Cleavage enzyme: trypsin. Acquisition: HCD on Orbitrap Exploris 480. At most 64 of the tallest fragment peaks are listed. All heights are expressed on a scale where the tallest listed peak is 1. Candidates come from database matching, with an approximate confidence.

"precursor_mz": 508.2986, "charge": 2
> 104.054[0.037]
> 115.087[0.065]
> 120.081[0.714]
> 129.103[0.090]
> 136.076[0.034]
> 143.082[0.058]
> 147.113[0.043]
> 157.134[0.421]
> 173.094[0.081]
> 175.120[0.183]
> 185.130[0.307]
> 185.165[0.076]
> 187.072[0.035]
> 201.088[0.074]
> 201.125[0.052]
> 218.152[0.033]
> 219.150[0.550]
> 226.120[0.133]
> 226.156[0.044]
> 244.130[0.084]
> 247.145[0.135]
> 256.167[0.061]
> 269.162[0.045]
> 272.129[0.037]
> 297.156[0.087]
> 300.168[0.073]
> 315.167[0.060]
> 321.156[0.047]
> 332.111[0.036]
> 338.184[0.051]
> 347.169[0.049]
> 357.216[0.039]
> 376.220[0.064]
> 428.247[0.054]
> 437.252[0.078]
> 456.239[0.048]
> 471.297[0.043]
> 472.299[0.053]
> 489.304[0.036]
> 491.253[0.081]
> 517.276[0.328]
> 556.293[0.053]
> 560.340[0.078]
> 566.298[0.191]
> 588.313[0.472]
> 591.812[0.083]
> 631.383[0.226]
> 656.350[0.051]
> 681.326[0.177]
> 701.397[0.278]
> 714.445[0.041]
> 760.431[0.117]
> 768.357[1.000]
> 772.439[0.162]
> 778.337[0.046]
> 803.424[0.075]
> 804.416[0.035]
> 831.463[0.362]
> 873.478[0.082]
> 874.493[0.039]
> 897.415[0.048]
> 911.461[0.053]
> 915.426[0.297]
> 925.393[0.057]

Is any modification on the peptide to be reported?
No, none to report.

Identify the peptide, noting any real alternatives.
ALAEAALSAAK
Certainty: high

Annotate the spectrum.
129.103 (y1-H2O), 147.113 (y1), 157.134 (a2), 185.130 (b2), 201.125 (y2-NH3), 218.152 (y2), 256.167 (b3), 376.220 (y4), 456.239 (b5), 471.297 (y5-H2O), 489.304 (y5), 560.340 (y6), 631.383 (y7), 760.431 (y8), 831.463 (y9)
Probably co-isolated: AATALAGLGDR (2+), giving 143.082 (b2), 175.120 (y1), 244.130 (b3), 315.167 (b4), 347.169 (y3), 517.276 (y5), 588.313 (y6), 701.397 (y7), 772.439 (y8), 873.478 (y9)